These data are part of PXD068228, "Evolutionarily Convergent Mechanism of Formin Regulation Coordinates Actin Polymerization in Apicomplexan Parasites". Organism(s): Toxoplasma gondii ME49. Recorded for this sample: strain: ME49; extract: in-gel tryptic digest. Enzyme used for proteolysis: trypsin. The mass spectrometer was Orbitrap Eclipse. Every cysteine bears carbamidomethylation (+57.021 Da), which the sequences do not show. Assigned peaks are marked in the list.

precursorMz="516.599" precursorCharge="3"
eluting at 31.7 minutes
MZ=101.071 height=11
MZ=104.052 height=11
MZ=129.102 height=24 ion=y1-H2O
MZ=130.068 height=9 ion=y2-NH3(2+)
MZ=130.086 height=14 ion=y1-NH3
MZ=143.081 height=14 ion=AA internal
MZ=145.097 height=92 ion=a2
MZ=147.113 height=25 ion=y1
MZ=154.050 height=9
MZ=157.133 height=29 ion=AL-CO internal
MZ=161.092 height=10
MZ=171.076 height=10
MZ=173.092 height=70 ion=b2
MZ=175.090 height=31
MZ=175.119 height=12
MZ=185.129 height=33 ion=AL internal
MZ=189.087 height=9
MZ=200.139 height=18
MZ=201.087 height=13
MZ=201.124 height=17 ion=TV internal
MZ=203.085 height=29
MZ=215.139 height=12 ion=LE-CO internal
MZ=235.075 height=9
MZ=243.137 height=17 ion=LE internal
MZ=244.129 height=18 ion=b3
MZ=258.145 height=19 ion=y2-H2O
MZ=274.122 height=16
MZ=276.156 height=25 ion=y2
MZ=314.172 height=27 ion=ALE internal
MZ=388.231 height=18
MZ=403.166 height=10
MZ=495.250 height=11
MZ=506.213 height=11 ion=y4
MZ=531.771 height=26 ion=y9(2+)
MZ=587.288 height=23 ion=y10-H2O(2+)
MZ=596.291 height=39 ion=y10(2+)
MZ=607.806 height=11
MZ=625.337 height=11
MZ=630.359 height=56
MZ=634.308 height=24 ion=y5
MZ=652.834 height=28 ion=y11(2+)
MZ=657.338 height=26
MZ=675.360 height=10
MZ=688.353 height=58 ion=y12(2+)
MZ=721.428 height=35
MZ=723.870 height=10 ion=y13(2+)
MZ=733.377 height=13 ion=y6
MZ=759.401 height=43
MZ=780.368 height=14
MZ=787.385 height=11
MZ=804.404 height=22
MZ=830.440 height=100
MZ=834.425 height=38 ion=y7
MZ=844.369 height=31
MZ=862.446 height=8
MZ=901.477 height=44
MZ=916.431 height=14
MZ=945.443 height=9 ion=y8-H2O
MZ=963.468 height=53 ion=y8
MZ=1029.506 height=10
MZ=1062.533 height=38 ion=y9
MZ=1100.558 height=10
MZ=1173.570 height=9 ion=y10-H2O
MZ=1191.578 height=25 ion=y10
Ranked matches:
- TAALEVETVKDDEK [99%]
PTMs: none
Chemical formula: C65H110N16O27
Intensity explained: 55%
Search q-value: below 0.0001
Source protein: WD domain, G-beta repeat-containing protein (TGME49_240850, A0A125YLA2)
Location: 252-265
Organism: Toxoplasma gondii
Observed mass: 1546.775 Da
Probably co-isolated: MAAELEAAAR, 2+, precursor 516.76. Ions: y1 175.119, b2 203.085, b3 274.122, y4 388.231, b4 403.166, y6 630.359, y7 759.401, y8 830.440, y9 901.477